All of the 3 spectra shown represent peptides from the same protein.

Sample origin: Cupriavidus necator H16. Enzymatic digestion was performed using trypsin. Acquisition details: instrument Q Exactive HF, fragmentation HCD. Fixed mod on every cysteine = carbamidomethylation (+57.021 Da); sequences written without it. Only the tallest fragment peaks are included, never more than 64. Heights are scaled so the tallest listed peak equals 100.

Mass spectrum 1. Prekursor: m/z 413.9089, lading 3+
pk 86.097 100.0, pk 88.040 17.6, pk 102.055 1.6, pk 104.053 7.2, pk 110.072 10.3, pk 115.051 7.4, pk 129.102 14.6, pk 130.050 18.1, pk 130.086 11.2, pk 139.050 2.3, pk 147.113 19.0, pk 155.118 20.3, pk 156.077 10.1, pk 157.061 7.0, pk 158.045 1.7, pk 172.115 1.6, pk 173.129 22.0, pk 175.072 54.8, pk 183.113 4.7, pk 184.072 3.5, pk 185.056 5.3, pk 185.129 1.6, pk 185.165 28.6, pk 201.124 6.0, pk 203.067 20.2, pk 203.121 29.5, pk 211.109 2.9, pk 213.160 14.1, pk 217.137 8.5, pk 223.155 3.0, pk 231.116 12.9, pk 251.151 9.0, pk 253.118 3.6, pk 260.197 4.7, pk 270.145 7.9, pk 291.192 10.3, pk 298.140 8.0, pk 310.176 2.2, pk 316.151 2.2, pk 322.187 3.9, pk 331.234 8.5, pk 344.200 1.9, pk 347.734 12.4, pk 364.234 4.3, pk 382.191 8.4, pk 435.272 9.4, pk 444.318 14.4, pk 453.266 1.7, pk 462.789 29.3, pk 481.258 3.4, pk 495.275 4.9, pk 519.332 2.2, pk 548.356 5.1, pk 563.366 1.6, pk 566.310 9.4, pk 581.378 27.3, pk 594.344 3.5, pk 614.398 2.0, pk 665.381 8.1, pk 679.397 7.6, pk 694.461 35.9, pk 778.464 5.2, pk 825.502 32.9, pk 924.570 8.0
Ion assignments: 147.113 -> y1 +K; 260.197 -> y2 +L; 331.234 -> y3 +A; 444.318 -> y4 +L; 581.378 -> y5 +H; 291.192 -> y5^2; 694.461 -> y6 +L; 347.734 -> y6^2; 825.502 -> y7 +M; 924.570 -> y8 +V; 462.789 -> y8^2; 519.332 -> y9^2 +I; 203.067 -> b2 +DS; 316.151 -> b3 +I; 129.102 -> y1-H2O; 130.086 -> y1-NH3; 185.056 -> b2-H2O; 298.140 -> b3-H2O; 88.040 -> a1; 175.072 -> a2; 173.129 -> int(SI-CO); 183.113 -> int(SI-H2O); 185.129 -> int(LA); 185.165 -> int(IV-CO); 201.124 -> int(SI); 203.121 -> int(VM-CO); 213.160 -> int(IV); 223.155 -> int(LH-CO); 231.116 -> int(VM); 251.151 -> int(LH); 322.187 -> int(HLA); 344.200 -> int(IVM); 364.234 -> int(LHL); 382.191 -> int(MLH); 435.272 -> int(LHLA); 481.258 -> int(VMLH); 495.275 -> int(MLHL); 86.097 -> immonium L/I; 104.053 -> immonium M; 110.072 -> immonium H
Match: DSIVMLHLALK
How sure: 0.99
Alternative assignments: n/a

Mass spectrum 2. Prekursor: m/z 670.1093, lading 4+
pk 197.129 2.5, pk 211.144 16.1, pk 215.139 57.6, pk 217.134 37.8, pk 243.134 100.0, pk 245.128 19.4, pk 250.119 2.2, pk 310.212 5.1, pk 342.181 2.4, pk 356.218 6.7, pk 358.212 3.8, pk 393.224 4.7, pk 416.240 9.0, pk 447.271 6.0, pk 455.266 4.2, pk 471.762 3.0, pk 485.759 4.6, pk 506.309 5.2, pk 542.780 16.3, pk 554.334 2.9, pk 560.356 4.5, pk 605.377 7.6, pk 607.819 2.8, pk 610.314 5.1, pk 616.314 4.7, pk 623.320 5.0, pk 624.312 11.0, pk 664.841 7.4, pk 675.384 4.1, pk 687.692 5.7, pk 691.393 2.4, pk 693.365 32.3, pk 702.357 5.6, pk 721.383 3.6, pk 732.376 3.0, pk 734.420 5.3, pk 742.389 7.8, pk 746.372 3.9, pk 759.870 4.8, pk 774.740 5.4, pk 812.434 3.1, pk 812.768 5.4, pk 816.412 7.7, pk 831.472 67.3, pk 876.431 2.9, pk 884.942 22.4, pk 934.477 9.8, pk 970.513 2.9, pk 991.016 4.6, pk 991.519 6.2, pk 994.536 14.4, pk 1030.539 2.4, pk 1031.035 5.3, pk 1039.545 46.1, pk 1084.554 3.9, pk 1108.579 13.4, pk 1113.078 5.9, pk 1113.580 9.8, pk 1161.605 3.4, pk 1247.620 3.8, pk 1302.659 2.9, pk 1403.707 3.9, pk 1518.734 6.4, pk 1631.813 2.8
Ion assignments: 393.224 -> y3 +AFR; 506.309 -> y4 +I; 605.377 -> y5 +V; 734.420 -> y6 +E; 831.472 -> y7 +P; 416.240 -> y7^2; 994.536 -> y8 +Y; 1108.579 -> y9 +N; 623.320 -> y10^2 +H; 1302.659 -> y11 +G; 1403.707 -> y12 +T; 702.357 -> y12^2; 1518.734 -> y13 +D; 759.870 -> y13^2; 1631.813 -> y14 +I; 816.412 -> y14^2; 884.942 -> y15^2 +H; 934.477 -> y16^2 +V; 991.016 -> y17^2 +L; 1039.545 -> y18^2 +P; 693.365 -> y18^3; 1113.078 -> y19^2 +F; 742.389 -> y19^3; 1161.605 -> y20^2 +P; 774.740 -> y20^3; 812.434 -> y21^3 +L; 243.134 -> b2 +IE; 356.218 -> b3 +L; 876.431 -> y15-NH3^2; 1030.539 -> y18-H2O^2; 1031.035 -> y18-NH3^2; 215.139 -> a2; 211.144 -> int(LP); 217.134 -> int(PF-CO); 245.128 -> int(PF); 310.212 -> int(PLV); 342.181 -> int(PFP); 358.212 -> int(LPF); 447.271 -> int(PLVH); 455.266 -> int(LPFP); 554.334 -> int(PFPLV); 560.356 -> int(PLVHI); 675.384 -> int(PLVHID); 691.393 -> int(PFPLVH); 812.768 -> y21^3 iso1; 991.519 -> y17^2 iso1; 1113.580 -> y19^2 iso1
Match: IELPFPLVHIDTGHNYPEVIAFR
How sure: 0.99
Alternative assignments: n/a

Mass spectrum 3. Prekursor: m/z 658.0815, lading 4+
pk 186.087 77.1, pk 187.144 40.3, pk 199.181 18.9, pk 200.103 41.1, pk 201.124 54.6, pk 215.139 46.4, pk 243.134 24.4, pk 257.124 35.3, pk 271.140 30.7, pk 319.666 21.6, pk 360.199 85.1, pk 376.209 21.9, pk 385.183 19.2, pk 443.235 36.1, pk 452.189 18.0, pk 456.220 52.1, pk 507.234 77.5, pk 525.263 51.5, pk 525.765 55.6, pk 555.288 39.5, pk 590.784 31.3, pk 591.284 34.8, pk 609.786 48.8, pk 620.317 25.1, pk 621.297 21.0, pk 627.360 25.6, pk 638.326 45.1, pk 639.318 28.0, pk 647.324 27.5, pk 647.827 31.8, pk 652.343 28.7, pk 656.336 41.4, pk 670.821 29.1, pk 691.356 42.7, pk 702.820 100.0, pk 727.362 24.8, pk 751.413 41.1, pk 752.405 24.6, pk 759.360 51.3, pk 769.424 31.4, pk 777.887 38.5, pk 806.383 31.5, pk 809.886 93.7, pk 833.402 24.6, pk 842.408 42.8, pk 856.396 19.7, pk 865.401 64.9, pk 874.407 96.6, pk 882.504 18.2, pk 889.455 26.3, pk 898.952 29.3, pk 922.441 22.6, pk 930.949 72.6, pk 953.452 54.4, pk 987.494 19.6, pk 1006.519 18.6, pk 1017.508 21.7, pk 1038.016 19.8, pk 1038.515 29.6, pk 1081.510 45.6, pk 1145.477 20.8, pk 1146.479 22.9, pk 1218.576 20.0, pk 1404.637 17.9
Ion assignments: 360.199 -> y4; 507.234 -> y5 +M[Oxidation]; 620.317 -> y6 +L; 691.356 -> y7 +A; 806.383 -> y8 +D; 953.452 -> y9 +F; 1081.510 -> y10 +Q; 1218.576 -> y11 +H; 609.786 -> y11^2; 1404.637 -> y13 +GE; 702.820 -> y13^2; 759.360 -> y14^2 +I; 809.886 -> y15^2 +T; 874.407 -> y16^2 +E; 930.949 -> y17^2 +L; 987.494 -> y18^2 +L; 1038.016 -> y19^2 +T; 186.087 -> b2 +NA; 257.124 -> b3 +A; 385.183 -> b4 +Q; 456.220 -> b5 +A; 555.288 -> b6 +V; 656.336 -> b7 +T; 769.424 -> b8 +L; 882.504 -> b9 +L; 443.235 -> y5-CH4SO; 627.360 -> y7-CH4SO; 889.455 -> y9-CH4SO; 1017.508 -> y10-CH4SO; 670.821 -> y13-CH4SO^2; 727.362 -> y14-CH4SO^2; 777.887 -> y15-CH4SO^2; 842.408 -> y16-CH4SO^2; 865.401 -> y16-H2O^2; 898.952 -> y17-CH4SO^2; 922.441 -> y17-NH3^2; 638.326 -> b7-H2O; 751.413 -> b8-H2O; 187.144 -> int(TL-CO); 200.103 -> int(AQ); 201.124 -> int(VT); 215.139 -> int(TL); 243.134 -> int(LE); 271.140 -> int(AAQ); 452.189 -> int(GEHQ); 1038.515 -> y19^2 iso1
Match: NAAQAVTLLETIGEHQFDALM[Oxidation]GGAR
How sure: 0.99
Alternative assignments: n/a

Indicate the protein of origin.
Sulfate adenylyltransferase subunit 2 (cysD, Q0K7E9).

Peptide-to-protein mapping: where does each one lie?
DSIVMLHLALK (55-65), IELPFPLVHIDTGHNYPEVIAFR (74-96), NAAQAVTLLETIGEHQFDALMGGAR (131-155).

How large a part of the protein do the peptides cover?
Residues covered: 59; residues in the protein: 321; coverage: 18%.